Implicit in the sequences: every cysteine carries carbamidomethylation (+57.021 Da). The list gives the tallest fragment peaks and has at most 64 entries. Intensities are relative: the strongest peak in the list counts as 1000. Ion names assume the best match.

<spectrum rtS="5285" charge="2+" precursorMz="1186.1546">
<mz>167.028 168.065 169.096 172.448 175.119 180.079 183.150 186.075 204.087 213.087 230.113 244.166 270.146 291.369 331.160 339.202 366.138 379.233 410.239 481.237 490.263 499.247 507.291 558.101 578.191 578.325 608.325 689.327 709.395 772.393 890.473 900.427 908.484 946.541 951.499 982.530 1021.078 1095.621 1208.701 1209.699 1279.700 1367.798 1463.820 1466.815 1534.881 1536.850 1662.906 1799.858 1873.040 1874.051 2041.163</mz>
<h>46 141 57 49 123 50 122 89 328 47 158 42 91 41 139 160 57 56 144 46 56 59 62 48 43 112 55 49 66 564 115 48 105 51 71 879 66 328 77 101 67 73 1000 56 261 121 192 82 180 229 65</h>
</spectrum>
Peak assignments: 175.119 = y1 +R, 490.263 = y4 +SVE, 772.393 = y7 +PGQ, 982.530 = y9 +PL, 1095.621 = y10 +L, 1208.701 = y11 +I, 1463.820 = y14 +PSA, 1534.881 = y15 +A, 1662.906 = y16 +Q, 1873.040 = y18 +PI, 2041.163 = y20 +PA, 1021.078 = y20 2+, 230.113 = b2 +TQ, 331.160 = b3 +T, 499.247 = b5 +PA, 709.395 = b7 +PI, 908.484 = b9 +QA, 213.087 = b2-NH3, 481.237 = b5-H2O, 890.473 = b9-H2O, 169.096 = int(PA), 270.146 = int(TPA), 339.202 = int(PIQ), 379.233 = int(PAPI), 410.239 = int(APIQ), 507.291 = int(PAPIQ), 578.325 = int(PAPIQA), 1209.699 = y11 isotope, 1874.051 = y18 isotope
Peptide: TQTPAPIQAPSAILPLPGQSVER
Assignment confidence: very strong, 99%
Modifications: none
Precursor mass error: +1.7 ppm
Matched intensity: 76%
Protein: Inter-alpha-trypsin inhibitor heavy chain H4 (ITIH4, Q14624)
Location: 723-745
Observed mass: 2370.295 Da
Peptide ends: one end was not made by the enzyme
Residues the ladder does not order: T1-Q2, P4-A5, P6-I7, P10-A12, P15-L16, P17-Q19, S20-E22

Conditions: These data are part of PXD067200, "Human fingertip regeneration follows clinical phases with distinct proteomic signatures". The biological material was derived from Homo sapiens. Conditions of this sample: material: wound fluid; clinical group: fingertip amputation wound; treatment: silicone finger cap. enzyme=trypsin. Acquisition instrument: Q Exactive HF.